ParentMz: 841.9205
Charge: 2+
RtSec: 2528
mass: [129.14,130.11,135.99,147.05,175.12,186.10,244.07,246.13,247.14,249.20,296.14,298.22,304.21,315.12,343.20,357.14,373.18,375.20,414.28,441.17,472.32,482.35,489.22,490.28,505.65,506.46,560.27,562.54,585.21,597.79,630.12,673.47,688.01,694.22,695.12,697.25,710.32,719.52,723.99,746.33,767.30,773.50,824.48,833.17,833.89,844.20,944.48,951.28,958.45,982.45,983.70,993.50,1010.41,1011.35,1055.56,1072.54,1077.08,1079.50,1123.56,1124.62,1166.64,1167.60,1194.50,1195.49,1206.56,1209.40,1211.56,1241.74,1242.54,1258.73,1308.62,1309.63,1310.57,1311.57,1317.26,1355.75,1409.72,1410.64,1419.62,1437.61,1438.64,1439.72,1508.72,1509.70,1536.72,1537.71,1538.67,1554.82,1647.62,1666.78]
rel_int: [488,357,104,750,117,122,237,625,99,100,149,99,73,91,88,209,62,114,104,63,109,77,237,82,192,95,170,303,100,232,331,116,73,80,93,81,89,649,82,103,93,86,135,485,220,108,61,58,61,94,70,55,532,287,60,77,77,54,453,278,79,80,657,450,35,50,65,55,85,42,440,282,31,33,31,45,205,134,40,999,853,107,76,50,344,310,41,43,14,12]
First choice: (pyro)-QALEGERNELANEVK
Confidence: 0.99
Formula: C70H115N21O27
Monoisotopic mass: 1681.8271 Da
Precursor mass error: -0.4 ppm
Observed mass: 1681.826 Da
Stretches of unproven order: Q1-L3
Fragment matches:
y1-H2O	129.14
y1	147.05
y2	246.13
b3	296.14
y3-H2O	357.14
y3	375.20
b8^2	441.17
b5	482.35
y4	489.22
y4 iso1	490.28
b9^2	505.65
y5	560.27
b10^2	562.54
b11^2	597.79
y11^2	630.12
y6	673.47
y12^2	694.22
b13^2	719.52
b7	767.30
precursor-H2O^2	833.17
precursor-NH3^2	833.89
a9	982.45
b9-NH3	993.50
b9	1010.41
b9 iso1	1011.35
y9-NH3	1055.56
y9	1072.54
b10	1123.56
b10 iso1	1124.62
b11	1194.50
b11 iso1	1195.49
y11	1258.73
b12	1308.62
b12 iso1	1309.63
b13-H2O	1419.62
b13	1437.61
b13 iso1	1438.64
a14	1508.72
b14	1536.72
b14 iso1	1537.71
y14-NH3	1554.82

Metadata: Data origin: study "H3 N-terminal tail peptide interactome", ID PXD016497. The sample derives from Xenopus laevis. Experimental condition: material: egg extract; extract: biotinylated H3.3 N-terminal tail peptide pull-down, streptavidin beads. The enzyme used for digestion was trypsin. Fragmentation: HCD; instrument: Orbitrap Fusion. Fragment m/z values are accurate only to about 0.5.